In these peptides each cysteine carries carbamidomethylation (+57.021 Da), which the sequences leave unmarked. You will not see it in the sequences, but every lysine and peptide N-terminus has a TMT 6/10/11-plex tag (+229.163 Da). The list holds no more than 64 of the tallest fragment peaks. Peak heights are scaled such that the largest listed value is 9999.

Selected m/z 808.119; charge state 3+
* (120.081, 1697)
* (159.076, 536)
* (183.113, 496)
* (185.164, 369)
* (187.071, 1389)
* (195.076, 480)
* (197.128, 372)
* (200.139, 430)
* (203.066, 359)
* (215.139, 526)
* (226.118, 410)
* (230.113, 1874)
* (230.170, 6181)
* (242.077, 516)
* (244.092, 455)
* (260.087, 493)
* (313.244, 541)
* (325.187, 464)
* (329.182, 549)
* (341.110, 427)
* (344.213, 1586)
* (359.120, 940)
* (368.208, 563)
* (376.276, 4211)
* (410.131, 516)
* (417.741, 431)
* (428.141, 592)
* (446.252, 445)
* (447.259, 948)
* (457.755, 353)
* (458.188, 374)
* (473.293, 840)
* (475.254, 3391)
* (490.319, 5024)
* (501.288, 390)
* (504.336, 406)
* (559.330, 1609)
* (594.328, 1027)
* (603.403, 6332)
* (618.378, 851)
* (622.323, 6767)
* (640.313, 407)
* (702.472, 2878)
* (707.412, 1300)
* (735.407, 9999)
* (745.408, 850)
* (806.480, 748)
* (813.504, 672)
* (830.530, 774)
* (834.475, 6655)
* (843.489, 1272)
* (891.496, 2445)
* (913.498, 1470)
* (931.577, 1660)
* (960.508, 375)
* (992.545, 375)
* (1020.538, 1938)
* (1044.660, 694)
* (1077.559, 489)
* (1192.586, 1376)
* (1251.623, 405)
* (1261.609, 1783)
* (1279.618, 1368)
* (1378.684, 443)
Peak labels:
376.276 → y1+ +K
490.319 → y2+ +N
603.403 → y3+ +L
702.472 → y4+ +V
830.530 → y5+ +Q
931.577 → y6+ +T
1044.660 → y7+ +I
344.213 → b1+ +N
475.254 → b2+ +M
622.323 → b3+ +F
735.407 → b4+ +L
834.475 → b5+ +V
891.496 → b6+ +G
1020.538 → b7+ +E
1077.559 → b8+ +G
1192.586 → b9+ +D
1279.618 → b10+ +S
1378.684 → b11+ +V
473.293 → y2-NH3+
813.504 → y5-NH3+
1261.609 → b10-H2O+
447.259 → a2+
594.328 → a3+
707.412 → a4+
806.480 → a5+
992.545 → a7+
1251.623 → a10+
159.076 → GE-CO internal
187.071 → GE internal
197.128 → IT-H2O internal
203.066 → DS internal
215.139 → IT internal
230.113 → TQ internal
242.077 → GDS-H2O internal
244.092 → GEG internal
260.087 → GDS internal
329.182 → TQV internal
359.120 → GEGD internal
120.081 → imm. F
230.170 → tag ion
Interpretation: NMFLVGEGDSVITQVLNK
Conf.: near certain
Next best: none found
PTMs: only the fixed ones; Matched intensity: 85%; Bonds covered: 17 of 17; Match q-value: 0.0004; Protein match: PC4 and SFRS1-interacting protein (Psip1, Q812D1); Species: Rattus norvegicus; Neutral mass: 2421.335 Da

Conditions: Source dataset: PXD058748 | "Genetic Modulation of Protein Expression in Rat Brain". Organism: Rattus norvegicus. Recorded for this sample: material: whole brain. Digestion of the proteins employed trypsin. Spectra were acquired by HCD fragmentation; the instrument was Orbitrap Fusion.